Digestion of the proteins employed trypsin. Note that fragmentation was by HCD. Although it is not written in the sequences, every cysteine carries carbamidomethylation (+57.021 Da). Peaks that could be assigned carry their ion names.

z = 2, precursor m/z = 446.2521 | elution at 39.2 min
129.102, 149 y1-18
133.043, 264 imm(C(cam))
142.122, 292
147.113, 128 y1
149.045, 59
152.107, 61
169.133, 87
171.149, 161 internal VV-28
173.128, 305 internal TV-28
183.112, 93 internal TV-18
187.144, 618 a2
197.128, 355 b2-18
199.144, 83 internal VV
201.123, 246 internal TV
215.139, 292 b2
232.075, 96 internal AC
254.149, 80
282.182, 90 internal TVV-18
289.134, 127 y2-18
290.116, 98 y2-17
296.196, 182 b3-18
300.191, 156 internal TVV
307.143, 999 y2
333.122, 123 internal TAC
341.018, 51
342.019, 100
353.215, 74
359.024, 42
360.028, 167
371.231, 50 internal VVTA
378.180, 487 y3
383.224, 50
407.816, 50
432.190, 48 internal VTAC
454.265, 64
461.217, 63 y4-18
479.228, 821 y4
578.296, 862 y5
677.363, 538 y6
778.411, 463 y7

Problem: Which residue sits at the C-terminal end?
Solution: Residue: lysine (K).

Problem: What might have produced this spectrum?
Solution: ITVVTACK
Assignment confidence: 0.99
Other possibilities: none

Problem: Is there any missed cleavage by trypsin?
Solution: The peptide contains none.

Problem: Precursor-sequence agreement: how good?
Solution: Taking 446.2520 as the calculated m/z, the error equals +0.1 ppm.

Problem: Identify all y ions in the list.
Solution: y1, y2, y3, y4, y5, y6 and y7.

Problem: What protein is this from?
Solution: Sclerostin domain-containing protein 1 (SOSTDC1, Q6X4U4), residues 157 to 164.